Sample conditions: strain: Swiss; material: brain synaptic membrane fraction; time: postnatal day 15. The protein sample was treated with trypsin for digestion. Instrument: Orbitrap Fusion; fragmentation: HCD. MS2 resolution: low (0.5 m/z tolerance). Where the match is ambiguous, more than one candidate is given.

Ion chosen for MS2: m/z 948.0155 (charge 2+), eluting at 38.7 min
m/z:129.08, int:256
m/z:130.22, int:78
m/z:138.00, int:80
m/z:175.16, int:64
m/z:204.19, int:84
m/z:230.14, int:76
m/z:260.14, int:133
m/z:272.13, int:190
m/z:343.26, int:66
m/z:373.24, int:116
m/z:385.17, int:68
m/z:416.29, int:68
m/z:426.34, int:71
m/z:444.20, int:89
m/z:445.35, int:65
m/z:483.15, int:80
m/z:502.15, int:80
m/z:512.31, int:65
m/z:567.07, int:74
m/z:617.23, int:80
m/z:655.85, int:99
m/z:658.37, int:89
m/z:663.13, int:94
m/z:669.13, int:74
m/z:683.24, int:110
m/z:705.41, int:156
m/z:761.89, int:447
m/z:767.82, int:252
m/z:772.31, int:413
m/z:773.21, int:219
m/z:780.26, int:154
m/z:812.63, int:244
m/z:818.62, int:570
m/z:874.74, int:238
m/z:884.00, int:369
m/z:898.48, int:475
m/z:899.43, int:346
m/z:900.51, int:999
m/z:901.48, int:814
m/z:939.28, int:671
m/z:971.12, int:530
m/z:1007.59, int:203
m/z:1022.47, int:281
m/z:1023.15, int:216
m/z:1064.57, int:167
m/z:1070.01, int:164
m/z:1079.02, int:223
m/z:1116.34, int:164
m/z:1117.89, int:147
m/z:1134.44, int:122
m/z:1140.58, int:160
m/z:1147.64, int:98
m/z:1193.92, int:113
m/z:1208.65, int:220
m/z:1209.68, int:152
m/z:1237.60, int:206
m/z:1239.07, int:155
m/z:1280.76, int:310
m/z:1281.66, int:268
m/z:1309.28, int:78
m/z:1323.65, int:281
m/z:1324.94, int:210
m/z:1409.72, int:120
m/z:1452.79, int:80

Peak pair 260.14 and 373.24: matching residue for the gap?
The match is leucine or isoleucine (L/I): gap 113.10, residue mass 113.08.

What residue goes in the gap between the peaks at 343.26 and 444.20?
The gap comes to 100.94. The residue that fits is threonine (T), residue mass 101.05.

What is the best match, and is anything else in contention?
TGLATKDGNLHEGDIILK (confidence 0.99)

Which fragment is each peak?
939.28 → precursor-H2O²⁺
818.62 → b_16²⁺
761.89 → b_15²⁺
1323.65 → y_12
129.08 → y_1-H2O
812.63 → y_15²⁺
1208.65 → y_11
1237.60 → b_12
272.13 → b_3
705.41 → b_14²⁺
1209.68 → y_11 iso1
260.14 → y_2
1409.72 → b_14
373.24 → y_3
444.20 → b_5
658.37 → y_6
669.13 → b_7-H2O
426.34 → b_5-H2O
416.29 → a_5
343.26 → b_4